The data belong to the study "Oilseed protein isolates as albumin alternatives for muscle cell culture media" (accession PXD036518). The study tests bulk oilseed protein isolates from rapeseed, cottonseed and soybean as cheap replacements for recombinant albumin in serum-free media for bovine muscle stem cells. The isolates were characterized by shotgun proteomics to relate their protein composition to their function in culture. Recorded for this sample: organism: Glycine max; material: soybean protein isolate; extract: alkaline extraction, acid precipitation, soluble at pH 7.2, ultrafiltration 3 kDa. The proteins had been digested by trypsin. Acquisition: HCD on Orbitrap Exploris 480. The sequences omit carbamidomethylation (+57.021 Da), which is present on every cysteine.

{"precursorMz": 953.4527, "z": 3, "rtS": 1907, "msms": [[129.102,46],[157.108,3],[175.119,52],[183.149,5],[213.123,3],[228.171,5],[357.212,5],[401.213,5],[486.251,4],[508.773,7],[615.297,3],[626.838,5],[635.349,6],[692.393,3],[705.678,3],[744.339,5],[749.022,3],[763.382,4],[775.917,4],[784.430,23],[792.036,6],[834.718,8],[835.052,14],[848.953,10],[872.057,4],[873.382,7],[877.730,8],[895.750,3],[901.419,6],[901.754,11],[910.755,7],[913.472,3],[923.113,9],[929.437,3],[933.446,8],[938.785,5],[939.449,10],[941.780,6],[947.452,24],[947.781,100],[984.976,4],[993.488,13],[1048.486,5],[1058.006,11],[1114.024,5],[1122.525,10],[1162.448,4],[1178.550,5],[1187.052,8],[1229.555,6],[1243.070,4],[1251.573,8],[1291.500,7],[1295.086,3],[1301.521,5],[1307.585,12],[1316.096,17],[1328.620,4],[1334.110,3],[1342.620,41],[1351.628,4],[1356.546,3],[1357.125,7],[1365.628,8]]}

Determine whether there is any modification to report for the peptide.
Modifications to report: none.

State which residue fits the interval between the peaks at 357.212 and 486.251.
Here the gap is 129.039, a match for glutamate (E) with its residue mass of 129.043.

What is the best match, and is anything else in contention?
* KVEEEEECEEGQIPRPRPQHPER [confident]

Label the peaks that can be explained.
175.12,y1
401.21,y3
763.38,y6
508.77,y8++
635.35,y10++
784.43,y13++
848.95,y14++
913.47,y15++
993.49,y16++
1058.01,y17++
1122.53,y18++
1187.05,y19++
1251.57,y20++
834.72,y20+++
1316.10,y21++
877.73,y21+++
1365.63,y22++
910.76,y22+++
228.17,b2
357.21,b3
486.25,b4
615.30,b5
744.34,b6
873.38,b7
1162.45,b9
1291.50,b10
1048.49,b17++
1342.62,b22++
157.11,y1-H2O
626.84,y10-NH3++
775.92,y13-NH3++
984.98,y16-NH3++
1114.02,y18-NH3++
1243.07,y20-NH3++
1307.59,y21-NH3++
1357.13,y22-NH3++
1334.11,b22-NH3++
947.45,precursor-H2O+++
947.78,precursor-NH3+++
835.05,y20+++ isotope